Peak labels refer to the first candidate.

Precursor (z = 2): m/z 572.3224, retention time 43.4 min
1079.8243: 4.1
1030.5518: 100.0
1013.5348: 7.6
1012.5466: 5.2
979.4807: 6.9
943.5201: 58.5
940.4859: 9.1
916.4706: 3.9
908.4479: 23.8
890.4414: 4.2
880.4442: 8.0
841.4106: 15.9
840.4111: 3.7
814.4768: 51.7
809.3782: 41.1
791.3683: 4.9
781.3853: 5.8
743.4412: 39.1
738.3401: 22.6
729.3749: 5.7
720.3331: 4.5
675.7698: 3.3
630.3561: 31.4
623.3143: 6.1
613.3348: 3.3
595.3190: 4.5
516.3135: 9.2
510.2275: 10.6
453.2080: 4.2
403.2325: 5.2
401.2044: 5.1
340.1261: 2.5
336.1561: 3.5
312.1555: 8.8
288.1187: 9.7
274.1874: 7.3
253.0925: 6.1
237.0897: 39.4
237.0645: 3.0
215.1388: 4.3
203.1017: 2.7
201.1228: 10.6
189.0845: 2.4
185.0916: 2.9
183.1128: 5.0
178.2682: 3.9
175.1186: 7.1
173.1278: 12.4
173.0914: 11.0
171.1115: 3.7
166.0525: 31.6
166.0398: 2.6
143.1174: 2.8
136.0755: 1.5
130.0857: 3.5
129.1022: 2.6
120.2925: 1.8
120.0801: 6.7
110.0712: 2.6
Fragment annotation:
ion	m/z
a2	173.1278
y1	175.1186
b2-H2O	183.1128
b2	201.1228
y2	274.1874
int. SEA	288.1187
b3-H2O	312.1555
b4	401.2044
y3	403.2325
y4	516.3135
y5-NH3	613.3348
y5	630.3561
y6	743.4412
y7	814.4768
y8	943.5201
y9-H2O	1012.5466
y9-NH3	1013.5348
y9	1030.5518
Ranking:
1) ISEALNLEVR, very high, 99%
Modified residues: none | Elemental formula: C49H86N14O17 | Share of listed intensity explained: 53% | Bond coverage: 9 of 9 | Measured neutral mass: 1142.630 Da

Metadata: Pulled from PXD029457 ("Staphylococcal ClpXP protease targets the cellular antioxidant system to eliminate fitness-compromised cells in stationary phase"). The origin of the sample is Staphylococcus aureus. Protease for the digest: trypsin. Analysis was carried out on Orbitrap Fusion Lumos.